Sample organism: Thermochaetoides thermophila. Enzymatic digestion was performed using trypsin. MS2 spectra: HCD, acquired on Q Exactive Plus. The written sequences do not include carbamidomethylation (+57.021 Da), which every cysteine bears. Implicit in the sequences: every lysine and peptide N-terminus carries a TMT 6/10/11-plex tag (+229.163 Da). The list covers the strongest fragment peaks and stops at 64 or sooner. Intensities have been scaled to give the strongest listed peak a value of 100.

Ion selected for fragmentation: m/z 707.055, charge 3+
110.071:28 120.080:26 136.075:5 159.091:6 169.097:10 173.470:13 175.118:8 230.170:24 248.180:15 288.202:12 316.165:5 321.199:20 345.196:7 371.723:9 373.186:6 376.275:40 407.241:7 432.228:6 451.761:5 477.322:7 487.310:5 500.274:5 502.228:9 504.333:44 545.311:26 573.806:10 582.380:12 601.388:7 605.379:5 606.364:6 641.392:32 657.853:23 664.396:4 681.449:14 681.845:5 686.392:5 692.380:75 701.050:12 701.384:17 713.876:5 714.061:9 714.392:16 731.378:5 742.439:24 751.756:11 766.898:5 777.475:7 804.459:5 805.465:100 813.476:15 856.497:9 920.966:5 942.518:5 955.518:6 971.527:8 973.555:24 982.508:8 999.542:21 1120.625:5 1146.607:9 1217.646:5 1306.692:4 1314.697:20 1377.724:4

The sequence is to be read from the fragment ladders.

A neutral mass of 2118.143 Da follows from the precursor at m/z 707.055 with charge 3+.

Reading the y ions from the C-terminus, with water plus a proton (19.018) as the start:
y1 376.275: +357.257 = K(+229.16)
y2 504.333: +128.058 = Q
y3 641.392: +137.059 = H
y4 742.439: +101.047 = T
y5 813.476: +71.037 = A
y6 942.518: +129.042 = E
y7 999.542: +57.024 = G
y8 1146.607: +147.065 = F
y9 1217.646: +71.039 = A
y10 1314.697: +97.051 = P
Last y -> MH+ (whole peptide): 804.45 = a stretch of undetermined residues

b ions: N-terminus first, starting mass one proton (1.007):
b1 345.196: +344.189 = D with the terminal +229.16
b2 432.228: +87.032 = S
b3 545.311: +113.083 = L/I
b4 692.380: +147.069 = F
b5 805.465: +113.085 = L/I
b7 973.555: +168.090 = a gap that may be A + P (this step gives no order)
b8 1120.625: +147.070 = F
b ion 1306.692: +186.067 = a gap that may be W, or A + D, or E + G (this step gives no order)
b ion 1377.724: +71.032 = A

We match the spectrum to DSIFIPAFGEATHQK, calculated mass 2118.152 Da. The ladders do not distinguish L from I.

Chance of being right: 0.99
Fragment matches:
| m/z | ion |
|---|---|
| 110.07 | H immonium |
| 120.08 | F immonium |
| 169.10 | int(PA) |
| 230.17 | tag ion |
| 316.17 | int(PAF) |
| 321.20 | y3(2+) |
| 345.20 | b1 |
| 371.72 | y4(2+) |
| 373.19 | int(PAFG) |
| 376.28 | y1 |
| 407.24 | y5(2+) |
| 432.23 | b2 |
| 487.31 | y2-17 |
| 500.27 | y7(2+) |
| 502.23 | int(PAFGE) |
| 504.33 | y2 |
| 545.31 | b3 |
| 573.81 | y8(2+) |
| 641.39 | y3 |
| 657.85 | y10(2+) |
| 692.38 | b4 |
| 701.05 | prec-18(3+) |
| 701.38 | prec-17(3+) |
| 714.39 | y11(2+) |
| 742.44 | y4 |
| 805.47 | b5 |
| 813.48 | y5 |
| 942.52 | y6 |
| 973.56 | b7 |
| 982.51 | y7-17 |
| 999.54 | y7 |
| 1120.63 | b8 |
| 1146.61 | y8 |
| 1217.65 | y9 |
| 1306.69 | b10 |
| 1314.70 | y10 |
| 1377.72 | b11 |